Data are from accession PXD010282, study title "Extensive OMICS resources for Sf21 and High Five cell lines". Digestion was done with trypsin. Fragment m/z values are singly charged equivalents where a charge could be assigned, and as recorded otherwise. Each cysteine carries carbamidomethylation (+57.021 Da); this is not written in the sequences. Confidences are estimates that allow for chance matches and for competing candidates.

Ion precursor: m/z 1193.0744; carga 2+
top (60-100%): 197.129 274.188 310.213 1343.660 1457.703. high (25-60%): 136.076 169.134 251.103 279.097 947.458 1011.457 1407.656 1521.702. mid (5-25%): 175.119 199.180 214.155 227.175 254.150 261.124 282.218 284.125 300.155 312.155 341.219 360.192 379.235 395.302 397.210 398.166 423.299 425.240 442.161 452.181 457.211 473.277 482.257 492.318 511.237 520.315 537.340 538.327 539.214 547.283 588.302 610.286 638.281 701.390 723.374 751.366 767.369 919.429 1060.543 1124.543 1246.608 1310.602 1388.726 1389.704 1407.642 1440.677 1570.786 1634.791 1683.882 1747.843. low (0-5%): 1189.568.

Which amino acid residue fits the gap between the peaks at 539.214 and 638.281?
Difference 99.067, in line with valine (V) (residue mass 99.068).

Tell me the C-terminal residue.
Residue: arginine (R).

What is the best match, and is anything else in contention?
{"DYYPVLINPGEIPM[Oxidation]GYASDVR": "confident"}

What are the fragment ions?
  136.08 imm(Y)
  175.12 y1
  251.10 a2
  274.19 y2
  279.10 b2
  284.13 int. PGE
  300.16 int. GEI
  310.21 int. PVL
  341.22 int. LIN
  360.19 int. YPV
  397.21 int. PGEI
  398.17 int. NPGE
  423.30 int. PVLI
  442.16 b3
  473.28 int. YPVL
  537.34 int. PVLIN
  539.21 b4
  547.28 y5
  610.29 a5
  638.28 b5
  723.37 a6
  751.37 b6
  767.37 y7
  947.46 y9-CH4SO
  1011.46 y9
  1060.54 y10-CH4SO
  1124.54 y10
  1246.61 y12-CH4SO
  1310.60 y12
  1343.66 y13-CH4SO
  1407.66 y13
  1457.70 y14-CH4SO
  1521.70 y14
  1570.79 y15-CH4SO
  1634.79 y15

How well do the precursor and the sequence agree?
Computed m/z 1193.0752, giving -0.7 ppm error.

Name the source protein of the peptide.
SFRICE_027072 (SFRICE_027072, A0A2H1WIG8, Spodoptera frugiperda), residues 148 to 168.